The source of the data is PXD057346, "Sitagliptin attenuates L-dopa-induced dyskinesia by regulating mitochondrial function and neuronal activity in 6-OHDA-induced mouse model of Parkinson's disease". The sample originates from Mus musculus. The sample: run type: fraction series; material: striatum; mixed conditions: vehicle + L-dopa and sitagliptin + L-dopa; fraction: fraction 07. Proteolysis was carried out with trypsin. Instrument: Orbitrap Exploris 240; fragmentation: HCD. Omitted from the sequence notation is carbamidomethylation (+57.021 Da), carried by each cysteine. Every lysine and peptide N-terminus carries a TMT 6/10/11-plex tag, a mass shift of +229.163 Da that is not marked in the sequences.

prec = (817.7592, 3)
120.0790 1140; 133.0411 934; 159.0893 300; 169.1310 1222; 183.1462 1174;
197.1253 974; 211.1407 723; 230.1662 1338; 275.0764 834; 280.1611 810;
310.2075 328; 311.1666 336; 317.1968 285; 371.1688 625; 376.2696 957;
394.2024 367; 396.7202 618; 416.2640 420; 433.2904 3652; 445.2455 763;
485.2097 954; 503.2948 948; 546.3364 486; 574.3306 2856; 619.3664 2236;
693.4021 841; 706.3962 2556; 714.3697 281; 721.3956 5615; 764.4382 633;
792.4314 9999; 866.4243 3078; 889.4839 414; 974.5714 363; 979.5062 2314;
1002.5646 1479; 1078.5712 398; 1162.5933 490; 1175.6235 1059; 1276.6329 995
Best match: SVSAFAPICNPVLCSWGK (almost certain, 99%)
Calculated mass: 2450.2856 Da | Bonds covered: 17 of 17 | Source protein: S-formylglutathione hydrolase (Esd, Q9R0P3) | Protein positions: 168-185 | Protein's organism: Mus musculus
Peak annotations:
120.0790 1140 <immonium F>; 133.0411 934 <immonium C(cam)>; 159.0893 300 <immonium W>; 169.1310 1222 <internal PV-CO>; 183.1462 1174 <internal PI-CO>;
197.1253 974 <internal PV>; 211.1407 723 <internal PI>; 230.1662 1338 <tag ion>; 275.0764 834 <internal CN>; 280.1611 810 <n/a>;
310.2075 328 <internal PVL>; 311.1666 336 <internal NPV>; 317.1968 285 <b1>; 371.1688 625 <internal PIC>; 376.2696 957 <y1>;
394.2024 367 <n/a>; 396.7202 618 <n/a>; 416.2640 420 <b2>; 433.2904 3652 <y2>; 445.2455 763 <n/a>;
485.2097 954 <internal PICN>; 503.2948 948 <b3>; 546.3364 486 <a4>; 574.3306 2856 <b4>; 619.3664 2236 <y3>;
693.4021 841 <a5>; 706.3962 2556 <y4>; 714.3697 281 <n/a>; 721.3956 5615 <b5>; 764.4382 633 <a6>;
792.4314 9999 <b6>; 866.4243 3078 <y5>; 889.4839 414 <b7>; 974.5714 363 <a8>; 979.5062 2314 <y6>;
1002.5646 1479 <b8>; 1078.5712 398 <y7>; 1162.5933 490 <b9>; 1175.6235 1059 <y8>; 1276.6329 995 <b10>